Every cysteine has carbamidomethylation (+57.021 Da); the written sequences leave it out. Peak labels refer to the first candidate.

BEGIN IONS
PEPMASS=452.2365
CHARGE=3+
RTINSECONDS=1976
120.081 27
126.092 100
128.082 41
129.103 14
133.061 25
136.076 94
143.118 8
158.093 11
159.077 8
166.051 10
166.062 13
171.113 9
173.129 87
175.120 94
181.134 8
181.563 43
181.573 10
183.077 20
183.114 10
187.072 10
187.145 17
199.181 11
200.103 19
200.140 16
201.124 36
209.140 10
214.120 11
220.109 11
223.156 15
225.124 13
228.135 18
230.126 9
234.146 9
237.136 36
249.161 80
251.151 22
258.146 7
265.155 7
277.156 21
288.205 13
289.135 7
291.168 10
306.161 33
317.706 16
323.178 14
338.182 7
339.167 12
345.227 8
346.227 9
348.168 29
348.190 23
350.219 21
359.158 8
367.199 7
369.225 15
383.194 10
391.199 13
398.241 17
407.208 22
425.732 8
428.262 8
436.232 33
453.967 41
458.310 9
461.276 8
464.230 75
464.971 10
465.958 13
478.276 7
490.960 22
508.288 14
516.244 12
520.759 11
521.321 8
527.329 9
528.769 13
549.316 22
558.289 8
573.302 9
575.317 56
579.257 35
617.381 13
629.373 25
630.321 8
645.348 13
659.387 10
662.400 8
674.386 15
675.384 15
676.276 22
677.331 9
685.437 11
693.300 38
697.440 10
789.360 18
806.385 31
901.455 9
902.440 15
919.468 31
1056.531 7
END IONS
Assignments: 175.12 is y1, 306.16 is y2, 407.21 is y3, 464.23 is y4, 579.26 is y5, 693.30 is y6, 806.39 is y7, 919.47 is y8, 1056.53 is y9, 528.77 is y9^2, 200.10 is b2, 436.23 is b4, 549.32 is b5, 662.40 is b6, 158.09 is y1-17, 289.14 is y2-17, 676.28 is y6-17, 789.36 is y7-17, 901.46 is y8-18, 902.44 is y8-17, 183.08 is b2-17, 521.32 is a5, 350.22 is int. VHL, 478.28 is int. QVHL
Sequence: AQVHLLNDGTMR 99%
Calculated mass: 1353.6823 Da
Mass error: +3.9 ppm
Intensity explained: 29%
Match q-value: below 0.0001
Protein match: DNA ligase 1 (CDC9, P04819)
Location: 425-436
Precursor neutral mass: 1353.688 Da

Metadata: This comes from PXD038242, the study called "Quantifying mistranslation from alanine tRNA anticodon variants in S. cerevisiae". This one is from Saccharomyces cerevisiae. Sample conditions: material: cells; medium: medium lacking leucine and uracil. The protein sample was treated with trypsin for digestion. Instrument used: Orbitrap Eclipse. Fragmentation used: HCD.